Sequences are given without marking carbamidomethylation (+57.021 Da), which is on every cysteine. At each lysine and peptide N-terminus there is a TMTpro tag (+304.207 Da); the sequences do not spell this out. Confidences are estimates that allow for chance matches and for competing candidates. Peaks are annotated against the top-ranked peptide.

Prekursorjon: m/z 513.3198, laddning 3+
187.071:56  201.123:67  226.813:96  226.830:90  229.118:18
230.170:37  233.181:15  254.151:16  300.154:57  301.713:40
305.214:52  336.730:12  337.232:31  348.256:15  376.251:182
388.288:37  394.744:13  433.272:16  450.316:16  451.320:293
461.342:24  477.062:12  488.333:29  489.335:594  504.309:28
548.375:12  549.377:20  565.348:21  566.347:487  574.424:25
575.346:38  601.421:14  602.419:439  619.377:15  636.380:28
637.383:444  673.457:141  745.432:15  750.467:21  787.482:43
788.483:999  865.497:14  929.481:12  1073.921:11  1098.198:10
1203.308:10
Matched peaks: 788.48 [b5]; 489.34 [b2]; 566.35 [y2]; 637.38 [y3]; 602.42 [b3]; 451.32 [y1]; 376.25 [b1]; 673.46 [b4]; 201.12 [int(DI-CO)]; 300.15 [int(LAD)]; 187.07 [int(AD)]; 305.21 [tag ion]; 574.42 [a3]; 461.34 [a2]; 750.47 [y4]; 229.12 [int(DI)]; 619.38 [y3-H2O]; 348.26 [a1]; 865.50 [y5]
Putative peptide: ALLADIADK (99%)
Modified residues: only the fixed ones
Explained intensity: 85%
Backbone bonds with an ion: 8 of 8
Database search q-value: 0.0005
Protein match: Polyribonucleotide nucleotidyltransferase (pnp, Q6MMS2)
Location: 278-286
Observed mass: 1536.938 Da
Residues whose order the peaks leave open: none

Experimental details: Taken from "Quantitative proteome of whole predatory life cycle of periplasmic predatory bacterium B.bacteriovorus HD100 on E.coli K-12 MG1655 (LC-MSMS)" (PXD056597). Organism of origin: Bdellovibrio bacteriovorus HD100. Sample conditions: strain: HD100 and K-12 MG1655; material: cell pellet; genotype: wild type; medium: Ca/HEPES buffer. The peptides result from digestion with trypsin. Note that the instrument was Orbitrap Fusion Lumos.